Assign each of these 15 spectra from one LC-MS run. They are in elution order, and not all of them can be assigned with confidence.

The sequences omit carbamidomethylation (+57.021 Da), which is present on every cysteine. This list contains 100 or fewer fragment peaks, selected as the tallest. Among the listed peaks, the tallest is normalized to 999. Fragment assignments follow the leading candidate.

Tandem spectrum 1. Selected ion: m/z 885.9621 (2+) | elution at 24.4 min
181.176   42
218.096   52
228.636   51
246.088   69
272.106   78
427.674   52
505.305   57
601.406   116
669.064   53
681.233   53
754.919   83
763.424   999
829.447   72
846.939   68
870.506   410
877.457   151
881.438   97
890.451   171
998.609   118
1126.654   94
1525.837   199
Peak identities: y5 = 601.406, y8 +PGD = 870.506, y9 +K = 998.609, y10 +Q = 1126.654, y15 = 1525.837, y15++ = 763.424, b2 +NM = 246.088, y15-NH3++ = 754.919, a2 = 218.096, p-NH3++ = 877.457
First choice: NMPSGSAQKPGDVLITR
Probability correct: 0.90
Calculated monoisotopic mass: 1769.9094 Da; Error: +0.1 ppm; Intensity explained: 74%; Bond coverage: 5 of 16; From protein: Probable cytosol aminopeptidase (pepA, A0A0D8FY16); Neutral mass: 1769.910 Da

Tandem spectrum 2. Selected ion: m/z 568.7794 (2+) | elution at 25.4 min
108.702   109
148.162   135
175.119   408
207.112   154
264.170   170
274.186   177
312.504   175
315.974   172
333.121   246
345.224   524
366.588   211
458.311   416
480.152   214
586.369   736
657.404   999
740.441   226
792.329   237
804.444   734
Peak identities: y1 +R = 175.119, y2 +V = 274.186, y3 +A = 345.224, y4 +I = 458.311, y5 +Q = 586.369, y6 +A = 657.404, y7 +M(ox) = 804.444, b2 +NW(diox) = 333.121, b3 +M(ox) = 480.152, b6 +AQI = 792.329, y7-CH4SO = 740.441
First choice: NW(diox)M(ox)AQIAVR
Probability correct: 0.90
Calculated monoisotopic mass: 1135.5444 Da; Error: -0.2 ppm; Intensity explained: 81%; Bond coverage: 7 of 8; From protein: Periplasmic binding protein domain-containing protein (FEAC_28220, A0A0D8FQN3); Neutral mass: 1135.544 Da

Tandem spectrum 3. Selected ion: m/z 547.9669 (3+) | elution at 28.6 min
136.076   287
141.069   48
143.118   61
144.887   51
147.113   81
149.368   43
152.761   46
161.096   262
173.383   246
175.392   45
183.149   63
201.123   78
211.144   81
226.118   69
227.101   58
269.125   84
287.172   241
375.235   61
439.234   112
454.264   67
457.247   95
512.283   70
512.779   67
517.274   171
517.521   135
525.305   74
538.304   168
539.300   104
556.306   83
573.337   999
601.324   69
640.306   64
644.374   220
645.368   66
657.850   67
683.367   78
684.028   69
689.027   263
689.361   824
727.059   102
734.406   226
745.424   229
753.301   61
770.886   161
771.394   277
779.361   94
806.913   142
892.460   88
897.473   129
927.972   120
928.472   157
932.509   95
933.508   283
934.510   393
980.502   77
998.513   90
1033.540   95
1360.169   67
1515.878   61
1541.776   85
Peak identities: y3 +SIR = 375.235, y5 +PT = 573.337, y5++ = 287.172, y6 +A = 644.374, y7 +T = 745.424, b6 = 734.406, b7 +Y = 897.473, b8 +T = 998.513, y5-NH3 = 556.306, b8-H2O = 980.502, immonium Y = 136.076
First choice: YKVTQ(deam)LYTAPTSIR
Probability correct: 0.85
Calculated monoisotopic mass: 1640.8774 Da; Error: +0.9 ppm; Intensity explained: 30%; Bond coverage: 5 of 13; From protein: Acetate--CoA ligase (acsA2, A0A0D8FRT3); Neutral mass: 1640.879 Da

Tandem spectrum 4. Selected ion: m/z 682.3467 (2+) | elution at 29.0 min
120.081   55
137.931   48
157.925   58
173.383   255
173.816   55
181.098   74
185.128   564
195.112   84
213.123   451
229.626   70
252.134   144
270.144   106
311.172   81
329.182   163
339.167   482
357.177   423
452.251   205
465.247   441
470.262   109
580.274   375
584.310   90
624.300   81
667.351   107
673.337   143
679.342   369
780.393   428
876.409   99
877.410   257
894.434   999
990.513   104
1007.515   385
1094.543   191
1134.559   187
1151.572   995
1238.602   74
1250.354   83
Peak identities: y4 = 465.247, y5 +D = 580.274, y6 +V = 679.342, y7 +T = 780.393, y8 +N = 894.434, y9 +L = 1007.515, y10 +S = 1094.543, y11 +G = 1151.572, y12 +S = 1238.602, b2 +(+26)-VS = 213.123, b3 +G = 270.144, b4 +S = 357.177, b5 +L = 470.262, b6 +N = 584.310, y8-NH3 = 877.410, b2-H2O = 195.112, b3-H2O = 252.134, b4-H2O = 339.167, b5-H2O = 452.251, a2 = 185.128, a4 = 329.182, p-H2O++ = 673.337, immonium F = 120.081
First choice: (+26)-VSGSLNTVDGNFK
Probability correct: 0.90
Calculated monoisotopic mass: 1362.6779 Da; Error: +0.7 ppm; Intensity explained: 85%; Bond coverage: 9 of 12; From protein: Leucine-specific-binding protein (livK, A0A0D8FQH3); Neutral mass: 1362.679 Da

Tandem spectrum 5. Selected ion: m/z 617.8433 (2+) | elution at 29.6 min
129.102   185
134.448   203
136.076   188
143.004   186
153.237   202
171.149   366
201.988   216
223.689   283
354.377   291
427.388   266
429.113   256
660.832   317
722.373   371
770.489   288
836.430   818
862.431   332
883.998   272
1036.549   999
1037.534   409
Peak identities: y6 = 722.373, y7 +N = 836.430, y9 +TV = 1036.549, a2 = 171.149, immonium Y = 136.076
First choice: VVTVNEYLAAR
Probability correct: 0.75
Neutral mass: 1233.672 Da

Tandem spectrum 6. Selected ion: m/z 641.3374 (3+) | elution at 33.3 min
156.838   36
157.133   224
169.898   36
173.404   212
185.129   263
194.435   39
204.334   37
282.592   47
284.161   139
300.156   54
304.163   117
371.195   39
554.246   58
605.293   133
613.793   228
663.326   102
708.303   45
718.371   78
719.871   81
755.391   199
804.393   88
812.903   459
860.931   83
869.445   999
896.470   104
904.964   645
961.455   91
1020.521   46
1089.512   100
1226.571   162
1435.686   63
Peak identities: y2 +Q(deam)R = 304.163, y5 +SVD = 605.293, y6 +L = 718.371, y8 +NE = 961.455, y9 +Q = 1089.512, y10 +H = 1226.571, y10++ = 613.793, y11++ +V = 663.326, y12++ +L = 719.871, y13++ +A = 755.391, y14++ +D = 812.903, y15++ +L = 869.445, y16++ +A = 904.964, b2 +IA = 185.129, y14-NH3++ = 804.393, y15-NH3++ = 860.931, a2 = 157.133, internal-ALD = 300.156, internal-ALDA = 371.195
First choice: IALDALVHQNELSVDQ(deam)R
Probability correct: 0.99
Calculated monoisotopic mass: 1920.9905 Da; Error: -0.1 ppm; Intensity explained: 83%; Bond coverage: 12 of 16; From protein: NAD-specific glutamate dehydrogenase (gdhB, A0A0D8FYP6); Neutral mass: 1920.990 Da

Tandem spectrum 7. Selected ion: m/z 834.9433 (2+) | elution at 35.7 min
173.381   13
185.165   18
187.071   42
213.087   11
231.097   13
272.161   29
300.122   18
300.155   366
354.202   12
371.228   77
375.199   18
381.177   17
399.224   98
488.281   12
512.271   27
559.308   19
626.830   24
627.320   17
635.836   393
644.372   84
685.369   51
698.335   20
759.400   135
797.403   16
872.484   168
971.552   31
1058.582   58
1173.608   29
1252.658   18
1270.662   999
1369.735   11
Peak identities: y3 +AER = 375.199, y4 +I = 488.281, y6 +GV = 644.372, y7 +N(deam) = 759.400, y8 +I = 872.484, y9 +V = 971.552, y10 +S = 1058.582, y11 +D = 1173.608, y12 +P = 1270.662, y12++ = 635.836, y13 +V = 1369.735, y13++ = 685.369, b2 +GE = 187.071, b3 +L = 300.155, b4 +V = 399.224, b7 +PDS = 698.335, b8 +V = 797.403, y12-H2O = 1252.658, y12-H2O++ = 626.830, y12-NH3++ = 627.320, a3 = 272.161, a4 = 371.228, internal-PD = 213.087, internal-PDSVI = 512.271
First choice: GELVPDSVIN(deam)GVIAER
Probability correct: 0.99
Calculated monoisotopic mass: 1667.8730 Da; Error: -0.6 ppm; Intensity explained: 96%; Bond coverage: 11 of 15; From protein: Adenylate kinase (adk, A0A0D8FWU5); Neutral mass: 1667.872 Da

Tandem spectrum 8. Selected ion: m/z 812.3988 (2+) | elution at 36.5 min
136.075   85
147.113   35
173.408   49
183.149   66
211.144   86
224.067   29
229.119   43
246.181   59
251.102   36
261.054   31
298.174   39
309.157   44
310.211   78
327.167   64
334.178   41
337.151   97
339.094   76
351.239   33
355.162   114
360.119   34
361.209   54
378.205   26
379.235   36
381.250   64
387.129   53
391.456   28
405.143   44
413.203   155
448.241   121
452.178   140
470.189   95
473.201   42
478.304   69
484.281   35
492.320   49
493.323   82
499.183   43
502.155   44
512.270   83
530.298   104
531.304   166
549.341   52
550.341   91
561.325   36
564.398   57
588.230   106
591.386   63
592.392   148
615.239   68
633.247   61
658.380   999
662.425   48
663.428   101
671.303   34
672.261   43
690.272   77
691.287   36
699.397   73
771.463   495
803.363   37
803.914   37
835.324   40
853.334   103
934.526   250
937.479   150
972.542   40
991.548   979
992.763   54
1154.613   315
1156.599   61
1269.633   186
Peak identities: y1 +K = 147.113, y2 +V = 246.181, y3 +D = 361.209, y4 +S = 448.241, y5 +L = 561.325, y6 +P = 658.380, y7 +L = 771.463, y8 +Y = 934.526, y9 +G = 991.548, y10 +Y = 1154.613, y11 +D = 1269.633, b4 = 355.162, b5 +D = 470.189, b6 +Y = 633.247, b7 +G = 690.272, b8 +Y = 853.334, b3-H2O = 224.067, b4-H2O = 337.151, b5-H2O = 452.178, b6-H2O = 615.239, b7-H2O = 672.261, b8-H2O = 835.324, a4 = 327.167, internal-LP-CO = 183.149, internal-LP = 211.144, internal-LD = 229.119, internal-GYL = 334.178, internal-PLSD = 413.203, internal-DYGY = 499.183, internal-PLSDV = 512.270, immonium Y = 136.075
First choice: N(-nh3)GSLDYGYLPLSDVK
Probability correct: 0.70
Neutral mass: 1622.783 Da

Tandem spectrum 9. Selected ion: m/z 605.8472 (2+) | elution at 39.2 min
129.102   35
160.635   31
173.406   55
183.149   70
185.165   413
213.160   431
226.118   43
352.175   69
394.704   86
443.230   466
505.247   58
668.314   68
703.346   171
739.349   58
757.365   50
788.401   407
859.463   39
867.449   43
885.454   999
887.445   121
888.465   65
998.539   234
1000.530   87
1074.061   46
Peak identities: y6 = 788.401, y6++ = 394.704, y7 +P = 885.454, y7++ = 443.230, y8 +L = 998.539, b2 +LV = 213.160, y1-H2O = 129.102, a2 = 185.165, internal-PPYF = 505.247, internal-PPYFY = 668.314, internal-PPYFYA = 739.349
First choice: LVLPPYFYAK
Probability correct: 0.80
Neutral mass: 1209.680 Da

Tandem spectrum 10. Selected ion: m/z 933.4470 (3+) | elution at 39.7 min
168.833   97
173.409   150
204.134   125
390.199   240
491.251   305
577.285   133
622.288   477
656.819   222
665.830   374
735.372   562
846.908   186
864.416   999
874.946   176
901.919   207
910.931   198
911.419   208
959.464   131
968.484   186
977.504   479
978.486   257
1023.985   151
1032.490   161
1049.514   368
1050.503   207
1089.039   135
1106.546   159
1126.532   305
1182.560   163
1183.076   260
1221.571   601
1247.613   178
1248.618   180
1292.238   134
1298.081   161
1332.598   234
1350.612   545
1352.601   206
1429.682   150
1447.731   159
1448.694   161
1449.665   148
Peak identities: y2 +GK = 204.134, y4 +GE = 390.199, y5 +T = 491.251, y6 +M = 622.288, y7 +I = 735.372, y8 +E = 864.416, y9 +I = 977.504, y10 +E = 1106.546, y11 +D = 1221.571, y12 +E = 1350.612, y13 +V = 1449.665, y21++ = 1182.560, b9 = 1049.514, b11 +PT = 1247.613, b13 +TV = 1447.731, b16++ +EDE = 910.931, y12-H2O = 1332.598, b9-NH3 = 1032.490, b12-H2O++ = 665.830, b16-H2O++ = 901.919, b11 isotope = 1248.618
First choice: FGTQITTHYPTTVEDEIEIMTGEGK with an M+1 precursor
Probability correct: 0.99
Calculated monoisotopic mass: 2796.3164 Da; Intensity explained: 65%; Bond coverage: 14 of 24; From protein: Magnesium-chelatase 38 kDa subunit (bchI1, A0A0D8FSZ9); Neutral mass: 2797.319 Da (M+1 peak)

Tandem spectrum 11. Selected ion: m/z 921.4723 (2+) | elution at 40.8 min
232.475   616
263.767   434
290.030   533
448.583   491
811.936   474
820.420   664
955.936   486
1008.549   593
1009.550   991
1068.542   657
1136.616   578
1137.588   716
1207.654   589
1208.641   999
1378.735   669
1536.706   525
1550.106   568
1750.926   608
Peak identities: y9 = 1008.549, y10 +Q(deam) = 1137.588, y11 +A = 1208.641, y13 +GL = 1378.735
First choice: FTSQGLAQ(deam)TTFSIAVNR
Probability correct: 0.75
Neutral mass: 1840.930 Da

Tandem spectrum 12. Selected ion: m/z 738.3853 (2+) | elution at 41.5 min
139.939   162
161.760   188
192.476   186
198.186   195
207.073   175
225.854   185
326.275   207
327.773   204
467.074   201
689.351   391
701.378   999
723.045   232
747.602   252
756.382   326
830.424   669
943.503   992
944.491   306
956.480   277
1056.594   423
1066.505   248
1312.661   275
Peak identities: y5 = 701.378, y6 +E = 830.424, y7 +L = 943.503, y8 +L = 1056.594
First choice: FANSLLEPLW(ox)NR
Probability correct: 0.20
Also possible: FANSILEP(ox)LWNR, 0.10
Neutral mass: 1474.756 Da

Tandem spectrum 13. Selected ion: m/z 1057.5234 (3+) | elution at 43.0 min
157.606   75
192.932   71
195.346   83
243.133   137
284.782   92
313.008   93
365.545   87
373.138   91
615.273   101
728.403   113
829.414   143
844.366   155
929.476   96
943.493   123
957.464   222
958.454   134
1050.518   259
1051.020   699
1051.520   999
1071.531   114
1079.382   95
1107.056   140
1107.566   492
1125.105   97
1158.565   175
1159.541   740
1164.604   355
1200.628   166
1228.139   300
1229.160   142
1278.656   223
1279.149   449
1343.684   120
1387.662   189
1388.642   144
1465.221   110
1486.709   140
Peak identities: y10 = 1159.541, y12 +DI = 1387.662, y13 +V = 1486.709, y18++ = 1051.020, y19++ +L = 1107.566, y22++ +GAI = 1228.139, y23++ +T = 1278.656, b2 +IE = 243.133, b5 +DQE = 615.273, b8 +TGA = 844.366, b9 +I = 957.464, p-H2O+++ = 1051.520, internal-EDQ = 373.138, y23++ isotope = 1279.149
First choice: IEDQETGAILPEFLQVDIPSFHSQ(deam)QAEK
Probability correct: 0.45
Also possible: IEDQETGAILPEFLQVDIPSFHSQQ(deam)AEK, 0.40
From protein: Peptidase M20 dimerisation domain-containing protein (FEAC_27960, A0A0D8FQP2); Neutral mass: 3169.548 Da

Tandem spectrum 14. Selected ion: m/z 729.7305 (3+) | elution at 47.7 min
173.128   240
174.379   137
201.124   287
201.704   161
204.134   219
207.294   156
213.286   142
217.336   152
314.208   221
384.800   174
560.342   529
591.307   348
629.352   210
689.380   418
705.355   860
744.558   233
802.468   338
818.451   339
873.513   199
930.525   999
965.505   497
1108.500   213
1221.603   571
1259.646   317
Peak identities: y2 +GK = 204.134, y6 = 560.342, y7 +E = 689.380, y8 +I = 802.468, y9 +A = 873.513, y10 +G = 930.525, y13 +DDV = 1259.646, b2 +SI = 201.124, b3 +I = 314.208, b6 +LSD = 629.352, a2 = 173.128
First choice: SIILSDSIVDDVGAIEGSVIGK
Probability correct: 0.90
Calculated monoisotopic mass: 2186.1682 Da; Error: +0.7 ppm; Intensity explained: 50%; Bond coverage: 10 of 21; From protein: Glucose-1-phosphate thymidylyltransferase (rmlA, A0A0D8FY68); Neutral mass: 2186.170 Da

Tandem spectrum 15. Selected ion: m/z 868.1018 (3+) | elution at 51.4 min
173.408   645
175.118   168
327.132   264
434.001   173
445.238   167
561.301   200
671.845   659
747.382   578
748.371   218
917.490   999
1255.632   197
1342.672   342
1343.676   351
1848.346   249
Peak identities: y1 +R = 175.118, y5 = 561.301, y6 +W = 747.382, y8 +GL = 917.490, y12 = 1342.672, y12++ = 671.845, internal-PND = 327.132, y12 isotope = 1343.676
First choice: ILDGTQWAVFEPNDVGLWEGVTR
Probability correct: 0.60
Neutral mass: 2601.284 Da

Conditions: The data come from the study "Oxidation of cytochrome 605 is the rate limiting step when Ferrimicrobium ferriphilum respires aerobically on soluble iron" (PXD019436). Origin (species): Ferrimicrobium acidiphilum DSM 19497. Experimental condition: strain: DSM 19497; material: cells. Enzyme: trypsin. Acquisition: HCD on Orbitrap Fusion.